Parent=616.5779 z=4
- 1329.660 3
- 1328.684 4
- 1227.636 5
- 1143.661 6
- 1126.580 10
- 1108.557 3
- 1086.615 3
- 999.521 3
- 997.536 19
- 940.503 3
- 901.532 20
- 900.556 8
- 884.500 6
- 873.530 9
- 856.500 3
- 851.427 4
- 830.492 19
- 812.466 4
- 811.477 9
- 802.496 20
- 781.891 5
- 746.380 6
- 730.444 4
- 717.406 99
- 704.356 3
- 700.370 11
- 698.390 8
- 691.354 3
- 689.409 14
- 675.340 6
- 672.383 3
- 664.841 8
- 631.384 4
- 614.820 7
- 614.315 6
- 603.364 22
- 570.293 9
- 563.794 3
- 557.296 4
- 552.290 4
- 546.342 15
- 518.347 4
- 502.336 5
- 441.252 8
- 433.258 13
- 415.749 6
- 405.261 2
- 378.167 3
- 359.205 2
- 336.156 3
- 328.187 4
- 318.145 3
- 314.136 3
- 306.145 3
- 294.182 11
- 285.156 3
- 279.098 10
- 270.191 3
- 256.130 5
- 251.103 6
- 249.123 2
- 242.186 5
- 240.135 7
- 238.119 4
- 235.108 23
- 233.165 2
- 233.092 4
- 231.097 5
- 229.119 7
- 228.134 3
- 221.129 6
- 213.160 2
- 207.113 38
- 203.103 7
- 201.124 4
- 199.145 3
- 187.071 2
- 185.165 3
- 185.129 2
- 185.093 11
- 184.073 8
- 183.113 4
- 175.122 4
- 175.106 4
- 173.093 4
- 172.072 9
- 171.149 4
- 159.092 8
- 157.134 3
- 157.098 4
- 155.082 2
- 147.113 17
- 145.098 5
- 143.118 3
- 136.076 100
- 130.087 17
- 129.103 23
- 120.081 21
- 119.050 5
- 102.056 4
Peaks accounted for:
* 102.056 = immonium E
* 120.081 = immonium F
* 129.103 = y1-H2O
* 130.087 = y1-NH3
* 136.076 = immonium Y
* 145.098 = int. AT-CO
* 147.113 = y1
* 155.082 = int. AT-H2O
* 157.134 = int. LA-CO
* 172.072 = int. GN
* 173.093 = int. AT
* 185.093 = int. TT-H2O
* 185.129 = int. LA
* 187.071 = int. EG
* 203.103 = int. TT
* 207.113 = int. AY-CO
* 221.129 = y3(2+)
* 228.134 = int. NL
* 231.097 = int. TE
* 235.108 = int. AY
* 242.186 = int. LK
* 270.191 = b2
* 285.156 = int. IGN
* 294.182 = y2
* 306.145 = int. AYA
* 318.145 = int. YAT-H2O
* 336.156 = int. YAT
* 359.205 = b6(2+)
* 405.261 = a3
* 415.749 = b7(2+)
* 433.258 = b3
* 441.252 = y3
* 518.347 = a4
* 546.342 = b4
* 552.290 = y4-H2O
* 563.794 = y9(2+)
* 570.293 = y4
* 603.364 = b5
* 614.315 = y10(2+)
* 614.820 = y10(2+) M+1
* 664.841 = y11(2+)
* 689.409 = a6
* 691.354 = y12-H2O(2+)
* 698.390 = y5
* 700.370 = y12(2+)
* 717.406 = b6
* 781.891 = y13(2+)
* 802.496 = a7
* 811.477 = y6
* 830.492 = b7
* 873.530 = a8
* 884.500 = b8-NH3
* 901.532 = b8
* 997.536 = y8
* 1108.557 = y9-H2O
* 1126.580 = y9
* 1227.636 = y10
* 1328.684 = y11
ID: RLYIGNLAYATTEGELKEFFK
Estimated confidence: 99%
Next best: n/a
Modified residues: none; Formula: C115H175N27O33; Share of listed intensity explained: 79%; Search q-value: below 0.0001; Protein: Grp1p (NCU07735, Q7S8Q6); Protein positions: 53-73; Neutral mass: 2462.282 Da; Stretches of unproven order: R1-L2, G14-E15

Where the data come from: The biological material was derived from Neurospora crassa. Recorded for this sample: strain: FGSC 2489; genotype: wild type; medium: Vogel's salts, pre-grown on 2% sucrose; treatment: D-xylose; dose: 2 mM; time: 2 minute. Digestion enzyme: trypsin. Data were collected on Q Exactive.